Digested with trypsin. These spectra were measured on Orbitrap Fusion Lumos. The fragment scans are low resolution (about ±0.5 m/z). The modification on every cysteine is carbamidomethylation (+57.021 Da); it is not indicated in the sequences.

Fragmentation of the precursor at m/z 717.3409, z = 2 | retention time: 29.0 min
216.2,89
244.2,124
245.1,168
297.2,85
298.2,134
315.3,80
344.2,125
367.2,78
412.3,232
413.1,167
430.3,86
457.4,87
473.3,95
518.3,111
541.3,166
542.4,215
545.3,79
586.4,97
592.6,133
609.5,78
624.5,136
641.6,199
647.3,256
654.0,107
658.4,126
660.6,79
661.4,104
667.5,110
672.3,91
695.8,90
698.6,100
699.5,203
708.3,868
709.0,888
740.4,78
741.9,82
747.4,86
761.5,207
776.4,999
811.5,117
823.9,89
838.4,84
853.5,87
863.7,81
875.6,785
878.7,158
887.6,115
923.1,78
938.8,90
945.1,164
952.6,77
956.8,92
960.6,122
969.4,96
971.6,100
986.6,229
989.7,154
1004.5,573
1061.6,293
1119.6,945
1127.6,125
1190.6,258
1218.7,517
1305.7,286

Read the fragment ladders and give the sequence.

The precursor, m/z 717.3409 with charge state 2+, has neutral mass 1432.667 Da.

The y series is read from the C-terminus and starts from water plus a proton (19.018):
y? 518.3: +499.3 = residues not identified by this step
y? 647.3: +129.0 = E
y? 776.4: +129.1 = E
y? 875.6: +99.2 = V
y? 1004.5: +128.9 = E
y? 1119.6: +115.1 = D
y? 1218.7: +99.1 = V
y? 1305.7: +87.0 = S
Last y -> MH+ (whole peptide): 128.0 = K/Q

We read the b series from the N-terminus, starting from a proton (1.007):
b2 216.2: +215.2 = a gap that fits K/Q + S, or N + T (order open)
b3 315.3: +99.1 = V
b4 430.3: +115.0 = D
b6 658.4: +228.1 = a gap that fits D + L/I, or E + V, or M + P, or N + N (order open)

That gives (K/Q)SVDEVEE[499.3 Da]; these steps do not settle the rest.

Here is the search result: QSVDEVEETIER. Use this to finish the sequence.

499.3 = TIER (calculated 499.275)
The whole peptide comes to 1432.668 Da, against 1432.667 measured.

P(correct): 0.99
Explained peaks: y6 = 776.4, y9 = 1119.6, precursor-H2O²⁺ = 708.3, y7 = 875.6, y8 = 1004.5, y10 = 1218.7, y11 = 1305.7, y5 = 647.3, b4-H2O = 412.3, y8-H2O = 986.6, b5-NH3 = 542.4, b5-H2O = 541.3, b3-NH3 = 298.2, b6 = 658.4, y4 = 518.3, b2 = 216.2, b4 = 430.3, b3-H2O = 297.2, b3 = 315.3